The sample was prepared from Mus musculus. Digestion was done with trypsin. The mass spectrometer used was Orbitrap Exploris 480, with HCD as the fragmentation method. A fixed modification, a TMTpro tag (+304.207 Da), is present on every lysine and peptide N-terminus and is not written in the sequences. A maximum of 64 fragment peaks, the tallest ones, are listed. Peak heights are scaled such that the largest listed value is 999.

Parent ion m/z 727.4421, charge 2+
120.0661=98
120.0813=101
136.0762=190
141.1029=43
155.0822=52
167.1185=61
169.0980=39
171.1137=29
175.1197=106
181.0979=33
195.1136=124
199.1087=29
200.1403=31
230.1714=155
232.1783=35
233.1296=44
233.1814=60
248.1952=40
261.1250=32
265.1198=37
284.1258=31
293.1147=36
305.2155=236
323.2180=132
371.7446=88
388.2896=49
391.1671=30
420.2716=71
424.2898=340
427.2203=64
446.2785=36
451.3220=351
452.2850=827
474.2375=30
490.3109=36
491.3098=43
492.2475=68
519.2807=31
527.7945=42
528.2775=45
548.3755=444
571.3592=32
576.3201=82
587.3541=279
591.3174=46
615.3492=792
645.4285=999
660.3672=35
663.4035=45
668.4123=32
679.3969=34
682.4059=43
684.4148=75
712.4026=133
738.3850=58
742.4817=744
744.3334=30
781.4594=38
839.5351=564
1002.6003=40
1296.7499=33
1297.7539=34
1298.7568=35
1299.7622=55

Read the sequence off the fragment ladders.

Given a precursor m/z of 727.4421 and a charge of 2+, the neutral mass equals 1452.870 Da.

y ions: C-terminus first, starting mass water plus a proton (19.018):
y1 451.3220: +432.3042 = K(+304.21)
y2 548.3755: +97.0535 = P
y3 645.4285: +97.0530 = P
y4 742.4817: +97.0532 = P
y5 839.5351: +97.0534 = P
y6 1002.6003: +163.0652 = Y
Remainder from the last y ion to MH+: 451.28 = F with the terminal +304.21

Reading from the N-terminal end, the b series starts at a proton (1.007):
b1 452.2850: +451.2777 = F with the terminal +304.21
b2 615.3492: +163.0642 = Y
b3 712.4026: +97.0534 = P

We match the spectrum to FYPPPPK, calculated mass 1452.863 Da.

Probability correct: 99%
Peaks accounted for:
| m/z | ion |
|---|---|
| 645.4285 | y3 |
| 452.2850 | b1 |
| 615.3492 | b2 |
| 742.4817 | y4 |
| 839.5351 | y5 |
| 548.3755 | y2 |
| 451.3220 | y1 |
| 424.2898 | a1 |
| 587.3541 | a2 |
| 305.2155 | tag ion |
| 136.0762 | Imm-Y |
| 712.4026 | b3 |
| 195.1136 | PP internal |
| 120.0813 | Imm-F |
| 371.7446 | y4++ |
| 420.2716 | y5++ |
| 167.1185 | PP-CO internal |
| 233.1296 | YP-CO internal |
| 1002.6003 | y6 |
| 261.1250 | YP internal |